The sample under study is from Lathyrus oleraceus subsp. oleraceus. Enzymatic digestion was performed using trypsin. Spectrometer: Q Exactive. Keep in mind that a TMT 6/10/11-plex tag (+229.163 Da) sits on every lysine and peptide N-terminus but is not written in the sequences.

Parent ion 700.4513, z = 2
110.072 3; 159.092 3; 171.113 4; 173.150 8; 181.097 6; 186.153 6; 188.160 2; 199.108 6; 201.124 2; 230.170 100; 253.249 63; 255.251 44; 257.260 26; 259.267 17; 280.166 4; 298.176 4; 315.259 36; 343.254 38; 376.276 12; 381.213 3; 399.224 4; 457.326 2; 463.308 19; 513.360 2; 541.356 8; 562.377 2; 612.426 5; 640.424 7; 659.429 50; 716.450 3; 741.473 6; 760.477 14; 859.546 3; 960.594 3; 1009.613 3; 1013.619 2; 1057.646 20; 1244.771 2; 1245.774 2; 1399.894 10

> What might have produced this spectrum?
1) LPTVTPVSK: 99%

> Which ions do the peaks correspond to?
whole tag: 230.170
PTV-H2O internal: 280.166
PTV internal: 298.176
a1: 315.259
b1: 343.254
y1: 376.276
PTVT internal: 399.224
y2: 463.308
a3: 513.360
b3: 541.356
y3: 562.377
a4: 612.426
b4: 640.424
y4: 659.429
b5: 741.473
y5: 760.477
y6: 859.546
y7: 960.594
y8: 1057.646
precursor: 1399.894